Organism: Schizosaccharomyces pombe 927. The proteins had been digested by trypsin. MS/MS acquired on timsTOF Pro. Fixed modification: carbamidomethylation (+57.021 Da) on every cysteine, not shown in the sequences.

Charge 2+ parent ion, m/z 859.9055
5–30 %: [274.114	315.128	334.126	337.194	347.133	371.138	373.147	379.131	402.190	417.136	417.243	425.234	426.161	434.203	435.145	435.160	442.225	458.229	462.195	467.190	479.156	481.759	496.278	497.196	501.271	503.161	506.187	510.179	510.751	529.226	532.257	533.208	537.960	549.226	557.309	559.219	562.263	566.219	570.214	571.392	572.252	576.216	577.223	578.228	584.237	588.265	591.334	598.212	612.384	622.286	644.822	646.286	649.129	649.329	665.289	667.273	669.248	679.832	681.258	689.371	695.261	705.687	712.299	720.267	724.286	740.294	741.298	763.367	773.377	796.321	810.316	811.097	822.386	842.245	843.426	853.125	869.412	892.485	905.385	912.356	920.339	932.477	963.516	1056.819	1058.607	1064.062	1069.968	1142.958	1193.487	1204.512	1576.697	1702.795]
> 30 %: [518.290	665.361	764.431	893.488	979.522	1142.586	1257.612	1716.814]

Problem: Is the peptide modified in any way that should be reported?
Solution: No, none to report.

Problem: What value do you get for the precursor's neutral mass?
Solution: From (m/z − 1.00728) × 2 we get 1717.796 Da.

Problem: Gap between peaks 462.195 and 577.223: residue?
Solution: Delta = 115.028; match: aspartate (D) (residue mass 115.027).

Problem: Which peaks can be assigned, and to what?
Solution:
y3 +ELR	417.243
y4 +T	518.290
y5 +F	665.361
y6 +V	764.431
y7 +Q	892.485
y8 +S	979.522
y9 +Y	1142.586
y10 +D	1257.612
y13 +GDF	1576.697
b4	315.128
b5 +F	462.195
b6 +D	577.223
b7 +Y	740.294
y4-NH3	501.271
y8-NH3^2+	481.759
b6-H2O	559.219
a5	434.203
a6	549.226

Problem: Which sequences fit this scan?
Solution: AAGDFDYSQVFTELR (very strong)